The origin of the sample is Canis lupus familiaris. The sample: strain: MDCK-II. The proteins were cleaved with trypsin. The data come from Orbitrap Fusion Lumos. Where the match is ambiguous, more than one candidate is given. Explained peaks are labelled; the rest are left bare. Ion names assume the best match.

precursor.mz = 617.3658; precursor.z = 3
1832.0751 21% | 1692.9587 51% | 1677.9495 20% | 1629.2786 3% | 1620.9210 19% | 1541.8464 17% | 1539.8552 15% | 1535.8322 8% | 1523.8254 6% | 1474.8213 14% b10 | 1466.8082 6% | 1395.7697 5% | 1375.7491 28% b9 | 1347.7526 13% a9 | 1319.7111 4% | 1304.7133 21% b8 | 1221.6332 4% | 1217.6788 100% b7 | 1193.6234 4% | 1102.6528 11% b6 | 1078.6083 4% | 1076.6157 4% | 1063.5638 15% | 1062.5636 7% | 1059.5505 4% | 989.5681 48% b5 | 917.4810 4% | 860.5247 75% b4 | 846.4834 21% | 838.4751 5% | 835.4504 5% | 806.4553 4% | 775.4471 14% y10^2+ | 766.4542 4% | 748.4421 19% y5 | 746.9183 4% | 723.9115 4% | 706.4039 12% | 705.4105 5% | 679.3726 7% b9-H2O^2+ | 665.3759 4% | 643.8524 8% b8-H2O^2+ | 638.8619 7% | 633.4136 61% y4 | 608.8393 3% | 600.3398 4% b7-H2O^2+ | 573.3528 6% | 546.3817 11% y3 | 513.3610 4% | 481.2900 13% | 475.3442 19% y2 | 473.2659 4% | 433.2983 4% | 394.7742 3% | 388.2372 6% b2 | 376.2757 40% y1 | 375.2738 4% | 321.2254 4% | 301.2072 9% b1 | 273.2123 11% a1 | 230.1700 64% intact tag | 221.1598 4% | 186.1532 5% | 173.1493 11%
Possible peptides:
1) (+229.16)-ASK(+229.16)DEIDSAVK(+229.16), confident
Modifications: a TMT 6/10/11-plex tag on the N-terminus, a TMT 6/10/11-plex tag on K3 and a TMT 6/10/11-plex tag on K11; Molecular formula: C72[13C]12H143N16[15N]3O26; Calculated mass: 1849.0765 Da; Precursor error: -0.5 ppm; Intensity explained: 62%; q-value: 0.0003; Taxon: Canis lupus; Precursor neutral mass: 1849.076 Da; Residues whose order the peaks leave open: K3-D4